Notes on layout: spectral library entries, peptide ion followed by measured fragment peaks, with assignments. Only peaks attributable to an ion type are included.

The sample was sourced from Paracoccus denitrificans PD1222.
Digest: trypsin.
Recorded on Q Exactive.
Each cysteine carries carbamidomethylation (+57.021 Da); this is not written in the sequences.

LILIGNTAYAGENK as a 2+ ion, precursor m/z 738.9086
227.18 (10000) (b2)
199.18 (8701) (a2)
1024.47 (5151) (y10)
340.26 (3984) (b3)
1137.55 (1832) (y11)
447.22 (1541) (y4)
518.26 (1506) (y5)
1250.64 (1350) (y12)
681.32 (1133) (y6)
261.16 (892) (y2)
752.36 (831) (y7)
173.09 (368) (internal-TA)
129.10 (344) (y1-H2O)
1006.46 (319) (y10-H2O)
1120.53 (297) (y11-NH3)
284.20 (272) (internal-LIG)
136.08 (266) (immonium Y)
147.11 (262) (y1)
344.16 (227) (internal-GNTA)
397.28 (225) (internal-ILIG)
Chance of being right: 99%

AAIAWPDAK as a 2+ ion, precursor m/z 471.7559
86.10 (10000) (immonium L/I)
430.23 (1989) (y4)
70.07 (1458) (immonium P)
218.15 (1357) (y2)
115.09 (1273) (a2)
157.13 (1156) (internal-AI-CO)
687.35 (1107) (y6)
84.08 (1077) (immonium K-NH3)
616.31 (960) (y5)
143.08 (927) (b2)
129.10 (841) (y1-H2O)
147.11 (772) (y1)
256.17 (707) (b3)
159.09 (616) (immonium W)
185.13 (580) (internal-AI)
130.09 (447) (y1-NH3)
201.12 (249) (y2-NH3)
598.30 (247) (y5-H2O)
284.13 (201) (internal-PDA)
258.12 (185) (internal-AW)
88.04 (176) (immonium D)
187.07 (174) (internal-DA)
200.14 (174) (y2-H2O)
800.43 (166) (y7)
333.17 (159) (y3)
Chance of being right: 99%

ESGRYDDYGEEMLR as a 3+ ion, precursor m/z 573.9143
136.08 (10000) (immonium Y)
805.31 (5622) (b7-H2O)
734.35 (5108) (y6)
548.29 (3556) (y4)
175.12 (3430) (y1)
823.32 (1901) (b7)
419.24 (1855) (y3)
677.33 (1642) (y5)
412.19 (1506) (b4-H2O)
187.07 (1233) (internal-GE)
690.28 (1151) (b6-H2O)
288.20 (1083) (y2)
159.08 (766) (internal-GE-CO)
1025.40 (692) (b9-H2O)
795.85 (586) (y13 2+)
968.38 (581) (b8-H2O)
271.18 (516) (y2-NH3)
897.41 (465) (y7)
752.33 (445) (y12 2+)
158.09 (443) (y1-NH3)
530.28 (405) (y4-H2O)
1043.40 (391) (b9)
659.32 (381) (y5-H2O)
279.10 (378) (internal-YD)
251.10 (362) (internal-YD-CO)
316.12 (339) (internal-GEE)
199.07 (331) (b2-H2O)
Chance of being right: 99%

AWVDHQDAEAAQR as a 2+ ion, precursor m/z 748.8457
258.12 (10000) (b2)
888.42 (5236) (y8)
760.36 (4268) (y7)
1140.50 (4257) (y10)
175.12 (3690) (y1)
513.24 (3493) (y9 2+)
645.33 (3262) (y6)
1025.48 (3086) (y9)
230.13 (2651) (a2)
445.25 (2415) (y4)
110.07 (2317) (immonium H)
620.29 (2296) (y11 2+)
570.76 (1824) (y10 2+)
1239.56 (1787) (y11)
739.85 (1617) (precursor-H2O 2+)
581.29 (1518) (a5)
253.09 (1242) (internal-DH)
374.21 (1151) (y3)
574.30 (1100) (y5)
871.39 (1092) (y8-NH3)
609.28 (1018) (b5)
286.15 (966) (y2-NH3)
713.33 (915) (y12 2+)
1123.48 (783) (b10)
225.10 (777) (internal-DH-CO)
303.18 (776) (y2)
737.33 (775) (b6)
852.35 (758) (b7)
562.24 (743) (b10 2+)
381.15 (701) (internal-DHQ)
266.12 (604) (internal-HQ)
611.77 (392) (y11-NH3 2+)
611.28 (365) (y11-H2O 2+)
1052.43 (354) (b9)
159.09 (313) (immonium W)
561.75 (303) (y10-H2O 2+)
112.09 (297) (immonium R-NH3)
1194.53 (290) (b11)
352.16 (278) (internal-VDH)
472.22 (276) (b4)
357.19 (274) (b3)
870.41 (245) (y8-H2O)
Chance of being right: 99%

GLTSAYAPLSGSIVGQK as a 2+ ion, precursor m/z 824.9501
985.57 (10000) (y10)
1056.61 (2690) (y11)
1219.68 (2283) (y12)
213.16 (2112) (internal-IV)
136.08 (1887) (immonium Y)
185.17 (1881) (internal-IV-CO)
775.43 (1356) (y8)
431.26 (1340) (y4)
143.12 (1136) (a2)
412.22 (1131) (b5-H2O)
646.32 (679) (b7-H2O)
688.39 (619) (y7)
129.10 (612) (y1-H2O)
171.11 (576) (b2)
575.29 (562) (b6-H2O)
332.20 (544) (y3)
442.23 (484) (internal-PLSGS)
888.50 (481) (y9)
298.18 (479) (internal-PLS)
130.09 (476) (y1-NH3)
215.14 (434) (internal-LT)
272.16 (421) (b3)
968.55 (415) (y10-NH3)
254.15 (402) (b3-H2O)
322.14 (398) (internal-SAY)
341.18 (369) (b4-H2O)
Chance of being right: 99%

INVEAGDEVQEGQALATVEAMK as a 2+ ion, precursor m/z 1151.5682
228.13 (10000) (b2)
1375.69 (6450) (y13)
1118.59 (6299) (y11)
678.35 (5391) (y6)
749.39 (4924) (y7)
478.23 (4500) (y4)
327.20 (4373) (b3)
1775.86 (3394) (y17)
1247.63 (3389) (y12)
933.51 (3298) (y9)
1474.77 (2732) (y14)
1846.88 (2512) (y18)
349.19 (2427) (y3)
1358.66 (2292) (y13-NH3)
862.47 (2059) (y8)
577.30 (1389) (y5)
456.25 (1366) (b4)
414.20 (1348) (internal-NVEA)
373.13 (1096) (internal-EAGD)
1718.82 (1064) (y16)
1603.79 (1010) (y15)
278.15 (878) (y2)
343.16 (878) (internal-NVE)
699.34 (824) (b7)
229.12 (750) (internal-VE)
214.12 (663) (internal-NV)
Chance of being right: 99%